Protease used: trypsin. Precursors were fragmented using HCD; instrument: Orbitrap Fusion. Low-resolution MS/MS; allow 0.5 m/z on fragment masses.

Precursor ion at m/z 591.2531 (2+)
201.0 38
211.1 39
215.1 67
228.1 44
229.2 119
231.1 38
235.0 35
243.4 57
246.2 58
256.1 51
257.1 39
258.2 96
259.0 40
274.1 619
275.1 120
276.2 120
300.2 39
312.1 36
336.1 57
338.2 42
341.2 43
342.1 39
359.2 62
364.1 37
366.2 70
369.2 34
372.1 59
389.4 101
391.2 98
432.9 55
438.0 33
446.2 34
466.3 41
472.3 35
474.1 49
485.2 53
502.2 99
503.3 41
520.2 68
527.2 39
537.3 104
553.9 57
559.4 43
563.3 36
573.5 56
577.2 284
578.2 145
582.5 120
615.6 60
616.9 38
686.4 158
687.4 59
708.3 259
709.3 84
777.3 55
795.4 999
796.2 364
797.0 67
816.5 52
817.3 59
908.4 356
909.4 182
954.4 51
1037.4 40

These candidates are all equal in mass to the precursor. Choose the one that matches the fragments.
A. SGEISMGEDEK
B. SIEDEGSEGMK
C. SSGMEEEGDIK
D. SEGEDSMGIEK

SGEISMGEDEK, listed as A. Count of matched b and y ions: 10 for A, 3 for B, 0 for C and 6 for D.

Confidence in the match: 99%
Assigned peaks: {"a3": 246.2, "b3-H2O": 256.1, "y2-H2O": 258.2, "b3": 274.1, "y2": 276.2, "a4": 359.2, "b4-H2O": 369.2, "y7-H2O 2+": 389.4, "y3": 391.2, "y4-H2O": 502.2, "y4-H2O isotope": 503.3, "y4": 520.2, "y5": 577.2, "y5 isotope": 578.2, "precursor-H2O 2+": 582.5, "y6": 708.3, "y6 isotope": 709.3, "y7-H2O": 777.3, "y7": 795.4, "y7 isotope": 796.2, "y8": 908.4, "y8 isotope": 909.4, "y9": 1037.4}